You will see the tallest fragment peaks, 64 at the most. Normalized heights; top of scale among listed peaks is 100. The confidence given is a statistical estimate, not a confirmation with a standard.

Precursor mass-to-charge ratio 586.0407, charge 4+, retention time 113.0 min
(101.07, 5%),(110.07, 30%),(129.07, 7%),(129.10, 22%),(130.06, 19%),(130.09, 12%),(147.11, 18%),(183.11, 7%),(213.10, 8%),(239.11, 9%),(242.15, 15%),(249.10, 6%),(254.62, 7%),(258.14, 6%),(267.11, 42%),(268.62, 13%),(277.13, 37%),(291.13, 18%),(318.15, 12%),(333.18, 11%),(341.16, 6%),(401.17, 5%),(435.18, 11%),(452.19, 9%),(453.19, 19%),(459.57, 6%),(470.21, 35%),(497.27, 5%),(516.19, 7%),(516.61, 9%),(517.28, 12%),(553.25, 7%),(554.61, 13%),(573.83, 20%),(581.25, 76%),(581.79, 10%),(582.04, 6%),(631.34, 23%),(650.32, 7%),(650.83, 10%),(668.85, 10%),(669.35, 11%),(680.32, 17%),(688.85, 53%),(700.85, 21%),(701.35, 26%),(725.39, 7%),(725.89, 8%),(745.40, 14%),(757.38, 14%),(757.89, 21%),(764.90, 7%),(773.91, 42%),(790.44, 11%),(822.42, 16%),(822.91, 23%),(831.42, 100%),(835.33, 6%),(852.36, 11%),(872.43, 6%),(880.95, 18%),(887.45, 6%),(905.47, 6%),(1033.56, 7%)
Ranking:
* HEWQVN[Deamidated]GLDDIKDRSTLGEK (confident)
Modified residues: deamidation on N6; Formula: C100H157N29O36; Precursor mass error: -0.4 ppm; Explained intensity: 69%; From protein: Cofilin-2 (CFL2, Q9Y281); Location: 133-152; Neutral mass: 2340.134 Da; Residues whose order the peaks leave open: H1-E2, R14-L17, G18-E19
Assignments:
(101.07, 5%) <immonium Q>,(110.07, 30%) <immonium H>,(129.07, 7%) <?>,(129.10, 22%) <y1-H2O>,(130.06, 19%) <?>,(130.09, 12%) <y1-NH3>,(147.11, 18%) <y1>,(183.11, 7%) <?>,(213.10, 8%) <?>,(239.11, 9%) <a2>,(242.15, 15%) <?>,(249.10, 6%) <b2-H2O>,(254.62, 7%) <?>,(258.14, 6%) <y2-H2O>,(267.11, 42%) <b2>,(268.62, 13%) <?>,(277.13, 37%) <?>,(291.13, 18%) <b4(2+)>,(318.15, 12%) <?>,(333.18, 11%) <y3>,(341.16, 6%) <?>,(401.17, 5%) <internal N[Deamidated]GLD>,(435.18, 11%) <b3-H2O>,(452.19, 9%) <?>,(453.19, 19%) <b3>,(459.57, 6%) <y12(3+)>,(470.21, 35%) <?>,(497.27, 5%) <y13(3+)>,(516.19, 7%) <?>,(516.61, 9%) <?>,(517.28, 12%) <y9(2+)>,(553.25, 7%) <a4>,(554.61, 13%) <y15(3+)>,(573.83, 20%) <y10(2+)>,(581.25, 76%) <b4>,(581.79, 10%) <p-NH3(4+)>,(582.04, 6%) <p-NH3(4+)+i>,(631.34, 23%) <y11(2+)>,(650.32, 7%) <?>,(650.83, 10%) <?>,(668.85, 10%) <?>,(669.35, 11%) <?>,(680.32, 17%) <b5>,(688.85, 53%) <y12(2+)>,(700.85, 21%) <?>,(701.35, 26%) <?>,(725.39, 7%) <?>,(725.89, 8%) <?>,(745.40, 14%) <y13(2+)>,(757.38, 14%) <?>,(757.89, 21%) <?>,(764.90, 7%) <y14-H2O(2+)>,(773.91, 42%) <y14(2+)>,(790.44, 11%) <y7>,(822.42, 16%) <y15-H2O(2+)>,(822.91, 23%) <y15-NH3(2+)>,(831.42, 100%) <y15(2+)>,(835.33, 6%) <b7-NH3>,(852.36, 11%) <b7>,(872.43, 6%) <?>,(880.95, 18%) <y16(2+)>,(887.45, 6%) <y8-H2O>,(905.47, 6%) <y8>,(1033.56, 7%) <y9>

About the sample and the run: Sample organism: Homo sapiens. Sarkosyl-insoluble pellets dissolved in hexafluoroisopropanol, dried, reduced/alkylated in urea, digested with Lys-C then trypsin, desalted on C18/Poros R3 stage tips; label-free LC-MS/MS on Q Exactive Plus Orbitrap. Enzyme: trypsin. The data were collected using HCD fragmentation.